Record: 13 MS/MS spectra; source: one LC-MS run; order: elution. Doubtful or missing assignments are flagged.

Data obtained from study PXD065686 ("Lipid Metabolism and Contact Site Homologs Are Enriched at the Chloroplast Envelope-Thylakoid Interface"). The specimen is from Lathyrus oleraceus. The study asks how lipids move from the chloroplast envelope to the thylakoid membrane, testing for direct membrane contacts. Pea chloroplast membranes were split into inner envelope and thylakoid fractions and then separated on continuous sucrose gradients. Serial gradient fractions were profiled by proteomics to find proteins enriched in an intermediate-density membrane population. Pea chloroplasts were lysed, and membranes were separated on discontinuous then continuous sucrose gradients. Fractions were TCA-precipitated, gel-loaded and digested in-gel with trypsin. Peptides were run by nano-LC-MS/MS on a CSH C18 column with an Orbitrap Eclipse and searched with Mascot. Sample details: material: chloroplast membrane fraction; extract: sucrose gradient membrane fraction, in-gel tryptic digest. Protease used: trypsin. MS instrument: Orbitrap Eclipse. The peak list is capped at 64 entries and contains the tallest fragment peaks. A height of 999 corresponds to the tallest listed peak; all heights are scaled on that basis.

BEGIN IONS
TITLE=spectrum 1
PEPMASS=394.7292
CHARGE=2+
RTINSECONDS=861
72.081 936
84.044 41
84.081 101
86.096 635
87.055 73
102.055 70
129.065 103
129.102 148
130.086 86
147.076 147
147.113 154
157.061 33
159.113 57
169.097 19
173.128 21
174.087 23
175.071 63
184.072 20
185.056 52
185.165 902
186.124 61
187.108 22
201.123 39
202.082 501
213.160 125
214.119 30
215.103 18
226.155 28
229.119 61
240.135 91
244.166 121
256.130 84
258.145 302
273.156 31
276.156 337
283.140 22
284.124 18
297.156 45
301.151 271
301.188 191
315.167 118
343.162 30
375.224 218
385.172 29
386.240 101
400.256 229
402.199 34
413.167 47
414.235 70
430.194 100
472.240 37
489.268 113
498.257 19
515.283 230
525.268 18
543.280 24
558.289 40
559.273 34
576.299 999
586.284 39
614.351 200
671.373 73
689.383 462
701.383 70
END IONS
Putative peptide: VLSNVEK - confident
Calculated mass: 787.4440 Da
Ion assignments:
  576.299 y(5)
  72.081 Imm-V
  185.165 a(2)
  86.096 Imm-L/I
  202.082 int(SN)
  689.383 y(6)
  276.156 y(2)
  258.145 y(2)-H2O
  301.151 int(SNV)
  375.224 y(3)
  147.113 y(1)
  129.102 y(1)-H2O
  213.160 b(2)
  315.167 int(LSN)
  489.268 y(4)
  84.081 Imm-K-NH3
  386.240 a(4)
  430.194 int(SNVE)
  130.086 y(1)-NH3
  87.055 Imm-N
  671.373 y(6)-H2O
  414.235 b(4)
  102.055 Imm-E
  186.124 int(NV-CO)
  229.119 int(VE)
  297.156 int(LSN-H2O)
  84.044 Imm-E-H2O
  558.289 y(5)-H2O
  201.123 int(LS)
  472.240 y(4)-NH3
  559.273 y(5)-NH3
  343.162 int(NVE)
  214.119 int(NV)
  174.087 int(SN-CO)
  283.140 int(SNV-H2O)
  173.128 int(LS-CO)
  184.072 int(SN-H2O)
Likely co-fragmented peptide: SSVDVGPK/2 at m/z 394.71, with b(2) 175.071, y(2) 244.166, y(3) 301.188, y(4) 400.256, y(5) 515.283, y(6) 614.351, y(7) 701.383

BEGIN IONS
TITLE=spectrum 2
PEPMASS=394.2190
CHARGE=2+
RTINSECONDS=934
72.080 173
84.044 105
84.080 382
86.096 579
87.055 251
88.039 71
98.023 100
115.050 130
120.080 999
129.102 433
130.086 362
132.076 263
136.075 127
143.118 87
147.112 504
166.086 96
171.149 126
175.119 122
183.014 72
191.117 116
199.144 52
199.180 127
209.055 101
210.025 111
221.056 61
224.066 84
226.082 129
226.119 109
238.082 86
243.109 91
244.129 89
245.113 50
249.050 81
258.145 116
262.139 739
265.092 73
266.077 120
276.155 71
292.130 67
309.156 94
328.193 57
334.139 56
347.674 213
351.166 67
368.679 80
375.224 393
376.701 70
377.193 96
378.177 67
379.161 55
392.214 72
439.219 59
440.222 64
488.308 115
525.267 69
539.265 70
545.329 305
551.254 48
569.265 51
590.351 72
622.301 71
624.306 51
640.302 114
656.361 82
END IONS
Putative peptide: NQGLIDK - confident
Calculated mass: 786.4236 Da
Ion assignments:
  262.139 y(2)
  86.096 Imm-L/I
  147.112 y(1)
  129.102 y(1)-H2O
  375.224 y(3)
  84.080 Imm-K-NH3
  130.086 y(1)-NH3
  545.329 y(5)
  87.055 a(1)
  226.082 b(2)-NH3
  488.308 y(4)
  84.044 Imm-Q-NH3
  243.109 b(2)
  244.129 y(2)-H2O
  656.361 y(6)-NH3
  88.039 Imm-D
  328.193 y(6)-H2O++
  245.113 y(2)-NH3

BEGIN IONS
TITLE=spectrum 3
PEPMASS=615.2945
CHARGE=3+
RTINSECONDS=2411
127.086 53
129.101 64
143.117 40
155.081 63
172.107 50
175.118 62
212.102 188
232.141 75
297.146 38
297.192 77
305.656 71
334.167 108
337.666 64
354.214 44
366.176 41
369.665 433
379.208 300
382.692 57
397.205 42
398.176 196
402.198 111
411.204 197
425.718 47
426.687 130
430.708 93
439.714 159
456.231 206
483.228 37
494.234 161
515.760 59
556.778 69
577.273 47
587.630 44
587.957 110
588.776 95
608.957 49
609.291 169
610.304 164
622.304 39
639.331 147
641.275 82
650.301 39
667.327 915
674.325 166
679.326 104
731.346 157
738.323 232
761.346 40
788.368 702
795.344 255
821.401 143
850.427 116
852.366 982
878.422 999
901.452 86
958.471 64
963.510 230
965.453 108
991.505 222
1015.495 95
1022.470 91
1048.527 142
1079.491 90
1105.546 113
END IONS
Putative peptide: no peptide assigned
Part of the spectrum fits: RGQGGPGGPGGLGGPM(+15.99)DFGR/3 at m/z 614.96, with y(1) 175.118, y(2) 232.141, y(3) 379.208, b(5) 456.231, y(4) 494.234, b(7) 610.304, y(5) 641.275, b(8) 667.327, y(6) 738.323, y(7) 795.344, b(10) 821.401, y(8) 852.366, b(11) 878.422, y(9) 965.453, b(12) 991.505, y(10) 1022.470, b(13) 1048.527, y(11) 1079.491, b(14) 1105.546

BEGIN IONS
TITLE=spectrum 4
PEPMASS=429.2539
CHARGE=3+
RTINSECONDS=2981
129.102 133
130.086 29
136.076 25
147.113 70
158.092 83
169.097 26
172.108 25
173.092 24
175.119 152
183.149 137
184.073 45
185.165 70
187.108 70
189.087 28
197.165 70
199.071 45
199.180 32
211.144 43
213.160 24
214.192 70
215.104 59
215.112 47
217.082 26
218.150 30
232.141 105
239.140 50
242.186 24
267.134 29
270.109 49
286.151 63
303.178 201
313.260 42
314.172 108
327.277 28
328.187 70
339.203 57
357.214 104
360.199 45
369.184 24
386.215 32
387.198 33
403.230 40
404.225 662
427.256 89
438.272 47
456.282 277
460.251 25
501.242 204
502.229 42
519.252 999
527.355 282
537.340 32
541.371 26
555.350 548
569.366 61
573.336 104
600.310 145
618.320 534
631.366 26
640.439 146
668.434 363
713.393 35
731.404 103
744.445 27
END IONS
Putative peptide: KIDVVIVDTAGR - confident
Calculated mass: 1284.7402 Da
Ion assignments:
  519.252 y(5)
  404.225 y(4)
  555.350 b(5)
  618.320 y(6)
  668.434 b(6)
  527.355 a(5)
  456.282 b(4)
  501.242 y(5)-H2O
  303.178 y(3)
  175.119 y(1)
  640.439 a(6)
  600.310 y(6)-H2O
  314.172 int(DVV)
  232.141 y(2)
  357.214 b(3)
  731.404 y(7)
  427.256 int(IDVV)
  158.092 y(1)-NH3
  185.165 int(VI-CO)
  187.108 int(DV-CO)
  214.192 a(2)
  328.187 int(IDV)
  286.151 y(3)-NH3
  215.104 int(DV)
  339.203 b(3)-H2O
  215.112 y(2)-NH3
  438.272 b(4)-H2O
  199.071 int(DT-H2O)
  502.229 y(5)-NH3
  713.393 y(7)-H2O
  387.198 y(4)-NH3
  386.215 y(4)-H2O
  537.340 b(5)-H2O
  189.087 int(DT-CO)
  217.082 int(DT)
  242.186 b(2)
  173.092 int(TA)
  213.160 int(VI)

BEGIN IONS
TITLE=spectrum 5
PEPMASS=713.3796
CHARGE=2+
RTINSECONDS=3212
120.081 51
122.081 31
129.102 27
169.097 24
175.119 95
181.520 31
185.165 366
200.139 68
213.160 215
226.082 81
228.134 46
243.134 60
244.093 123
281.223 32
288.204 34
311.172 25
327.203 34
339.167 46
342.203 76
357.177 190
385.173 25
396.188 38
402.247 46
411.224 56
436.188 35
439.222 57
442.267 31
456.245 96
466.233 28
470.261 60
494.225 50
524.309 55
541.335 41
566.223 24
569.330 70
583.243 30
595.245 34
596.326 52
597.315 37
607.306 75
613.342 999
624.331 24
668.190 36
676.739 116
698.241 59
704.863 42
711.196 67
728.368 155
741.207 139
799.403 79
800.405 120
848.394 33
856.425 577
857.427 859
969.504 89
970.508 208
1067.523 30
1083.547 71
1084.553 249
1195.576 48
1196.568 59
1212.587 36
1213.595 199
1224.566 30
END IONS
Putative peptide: unassigned
Part of the spectrum fits: VLENLGADPNNIR/2 at m/z 712.88, with y(1) 175.119, b(2) 213.160, y(2) 288.204, b(3) 342.203, y(3) 402.247, b(4) 456.245, b(5) 569.330, y(5) 613.342, y(6) 728.368, y(7) 799.403, y(8) 856.425, y(10) 1083.547

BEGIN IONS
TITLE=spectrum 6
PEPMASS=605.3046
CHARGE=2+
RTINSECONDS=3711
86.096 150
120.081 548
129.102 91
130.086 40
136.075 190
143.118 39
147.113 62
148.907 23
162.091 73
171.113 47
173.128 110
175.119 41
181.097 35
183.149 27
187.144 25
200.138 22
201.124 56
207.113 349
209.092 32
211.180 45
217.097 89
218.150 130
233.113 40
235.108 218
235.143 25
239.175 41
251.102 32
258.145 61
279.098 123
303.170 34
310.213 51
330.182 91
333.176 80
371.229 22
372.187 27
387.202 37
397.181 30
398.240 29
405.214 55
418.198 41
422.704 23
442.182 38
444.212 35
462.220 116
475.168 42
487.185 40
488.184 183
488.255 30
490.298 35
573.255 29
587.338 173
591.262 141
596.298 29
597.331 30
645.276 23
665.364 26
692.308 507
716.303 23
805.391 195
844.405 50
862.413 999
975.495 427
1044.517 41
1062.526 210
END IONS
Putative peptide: unknown

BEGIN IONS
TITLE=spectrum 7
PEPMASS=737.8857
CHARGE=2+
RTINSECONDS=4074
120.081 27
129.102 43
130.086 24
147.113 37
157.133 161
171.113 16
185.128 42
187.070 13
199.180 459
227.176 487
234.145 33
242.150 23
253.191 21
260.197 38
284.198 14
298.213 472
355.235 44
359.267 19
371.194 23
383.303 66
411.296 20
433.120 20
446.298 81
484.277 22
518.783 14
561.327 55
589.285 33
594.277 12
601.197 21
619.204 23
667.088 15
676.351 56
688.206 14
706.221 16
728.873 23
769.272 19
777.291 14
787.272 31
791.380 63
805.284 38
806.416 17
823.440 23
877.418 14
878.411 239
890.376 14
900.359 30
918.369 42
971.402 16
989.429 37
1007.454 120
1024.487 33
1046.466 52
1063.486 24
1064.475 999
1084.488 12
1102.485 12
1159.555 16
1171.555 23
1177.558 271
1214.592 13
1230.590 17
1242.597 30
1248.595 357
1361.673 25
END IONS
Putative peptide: none found
Part of the spectrum fits: ILAIGESDDNSVIK/2 at m/z 737.39, with y(1) 147.113, b(2) 227.176, y(2) 260.197, b(3) 298.213, y(3) 359.267, b(4) 411.296, y(4) 446.298, y(10) 1063.486, b(12) 1214.592

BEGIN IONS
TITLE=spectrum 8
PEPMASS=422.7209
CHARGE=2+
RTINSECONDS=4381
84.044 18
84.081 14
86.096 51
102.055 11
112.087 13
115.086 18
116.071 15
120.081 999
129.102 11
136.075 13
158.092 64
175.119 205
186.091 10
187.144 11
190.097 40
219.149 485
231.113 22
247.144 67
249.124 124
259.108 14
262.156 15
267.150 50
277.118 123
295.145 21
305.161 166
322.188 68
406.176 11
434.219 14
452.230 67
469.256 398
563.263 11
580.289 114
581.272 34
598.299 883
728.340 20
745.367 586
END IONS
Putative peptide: not identified

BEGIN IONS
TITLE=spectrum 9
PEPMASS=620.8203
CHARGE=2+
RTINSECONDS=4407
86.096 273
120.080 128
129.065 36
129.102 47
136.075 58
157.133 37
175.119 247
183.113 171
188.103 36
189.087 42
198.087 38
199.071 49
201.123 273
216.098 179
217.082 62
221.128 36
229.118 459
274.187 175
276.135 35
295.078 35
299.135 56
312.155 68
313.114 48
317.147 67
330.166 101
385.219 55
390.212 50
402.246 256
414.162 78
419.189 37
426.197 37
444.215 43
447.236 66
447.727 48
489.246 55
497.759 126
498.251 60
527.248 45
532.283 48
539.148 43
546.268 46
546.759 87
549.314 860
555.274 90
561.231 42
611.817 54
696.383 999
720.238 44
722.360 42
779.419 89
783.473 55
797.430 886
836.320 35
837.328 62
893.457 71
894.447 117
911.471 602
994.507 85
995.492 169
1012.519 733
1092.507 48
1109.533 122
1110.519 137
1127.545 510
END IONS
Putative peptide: IDTNTFFQVR - confident
Calculated mass: 1239.6248 Da
Ion assignments:
  696.383 y(5)
  797.430 y(6)
  549.314 y(4)
  1012.519 y(8)
  911.471 y(7)
  1127.545 y(9)
  229.118 b(2)
  86.096 Imm-L/I
  201.123 a(2)
  402.246 y(3)
  175.119 y(1)
  216.098 int(TN)
  274.187 y(2)
  995.492 y(8)-NH3
  1110.519 y(9)-NH3
  120.080 Imm-F
  497.759 y(8)-H2O++
  1109.533 y(9)-H2O
  894.447 y(7)-NH3
  330.166 b(3)
  555.274 y(9)-H2O++
  779.419 y(6)-H2O
  994.507 y(8)-H2O
  893.457 y(7)-H2O
  312.155 b(3)-H2O
  317.147 int(TNT)
  447.236 y(7)-H2O++
  217.082 int(DT)
  498.251 y(8)-NH3++
  299.135 int(TNT-H2O)
  385.219 y(3)-NH3
  611.817 prec-H2O++
  390.212 y(6)-H2O++
  199.071 int(DT-H2O)
  447.727 y(7)-NH3++
  532.283 y(4)-NH3
  527.248 b(5)-H2O
  189.087 int(DT-CO)
  198.087 int(TN-H2O)
  426.197 b(4)-H2O
  188.103 int(TN-CO)
  276.135 int(FQ)

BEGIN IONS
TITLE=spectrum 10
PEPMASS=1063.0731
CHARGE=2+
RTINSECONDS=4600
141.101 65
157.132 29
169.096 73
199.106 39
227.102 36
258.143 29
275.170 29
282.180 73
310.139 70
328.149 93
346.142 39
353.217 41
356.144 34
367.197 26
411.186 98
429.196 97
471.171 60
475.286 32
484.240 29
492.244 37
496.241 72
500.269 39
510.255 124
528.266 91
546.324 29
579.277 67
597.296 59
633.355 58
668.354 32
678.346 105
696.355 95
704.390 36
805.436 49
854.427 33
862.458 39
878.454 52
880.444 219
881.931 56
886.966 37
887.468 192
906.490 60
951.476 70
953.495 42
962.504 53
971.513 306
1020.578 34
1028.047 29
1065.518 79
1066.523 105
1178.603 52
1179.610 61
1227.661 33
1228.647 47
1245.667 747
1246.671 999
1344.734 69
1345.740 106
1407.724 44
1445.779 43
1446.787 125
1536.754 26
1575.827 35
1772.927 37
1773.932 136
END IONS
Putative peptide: unknown

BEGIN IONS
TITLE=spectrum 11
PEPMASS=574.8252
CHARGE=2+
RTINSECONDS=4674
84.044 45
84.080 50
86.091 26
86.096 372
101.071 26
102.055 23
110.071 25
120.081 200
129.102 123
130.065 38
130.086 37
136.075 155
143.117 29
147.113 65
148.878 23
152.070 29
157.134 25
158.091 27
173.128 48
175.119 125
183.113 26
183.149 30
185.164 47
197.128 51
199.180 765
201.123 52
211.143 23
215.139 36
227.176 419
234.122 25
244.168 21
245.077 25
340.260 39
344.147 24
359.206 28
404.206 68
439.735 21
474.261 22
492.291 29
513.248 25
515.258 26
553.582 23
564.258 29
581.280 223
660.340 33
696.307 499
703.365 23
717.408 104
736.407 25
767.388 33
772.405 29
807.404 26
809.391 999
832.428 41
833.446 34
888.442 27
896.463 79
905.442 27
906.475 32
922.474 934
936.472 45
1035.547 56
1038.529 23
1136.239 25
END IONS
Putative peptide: unassigned

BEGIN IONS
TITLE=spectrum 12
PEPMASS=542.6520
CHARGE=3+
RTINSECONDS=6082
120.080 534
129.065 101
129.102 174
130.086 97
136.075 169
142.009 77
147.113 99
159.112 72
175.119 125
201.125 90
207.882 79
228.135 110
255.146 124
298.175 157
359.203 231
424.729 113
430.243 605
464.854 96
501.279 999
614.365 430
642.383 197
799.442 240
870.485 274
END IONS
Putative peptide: unknown
Part of the spectrum fits: TTLLNVLAGQLAASPR/3 at m/z 542.32, with y(1) 175.119, y(3) 359.203, y(4) 430.243, y(5) 501.279, y(6) 614.365, b(6) 642.383, y(8) 799.442, y(9) 870.485

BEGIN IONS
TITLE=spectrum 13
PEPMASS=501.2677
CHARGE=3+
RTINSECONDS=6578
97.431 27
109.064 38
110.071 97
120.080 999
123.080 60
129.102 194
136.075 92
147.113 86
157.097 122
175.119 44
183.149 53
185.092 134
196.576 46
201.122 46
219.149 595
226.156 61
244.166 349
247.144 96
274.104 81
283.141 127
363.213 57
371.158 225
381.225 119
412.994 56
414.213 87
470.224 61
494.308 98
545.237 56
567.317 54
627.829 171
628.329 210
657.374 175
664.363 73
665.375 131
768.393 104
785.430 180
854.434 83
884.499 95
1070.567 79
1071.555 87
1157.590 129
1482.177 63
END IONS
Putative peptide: none found
Part of the spectrum fits: VFPSGEVQYLHPK/3 at m/z 500.93, with y(1) 147.113, y(2) 244.166, b(2) 247.144, y(3) 381.225, y(4) 494.308, y(5) 657.374, y(6) 785.430, y(7) 884.499, y(9) 1070.567, y(10) 1157.590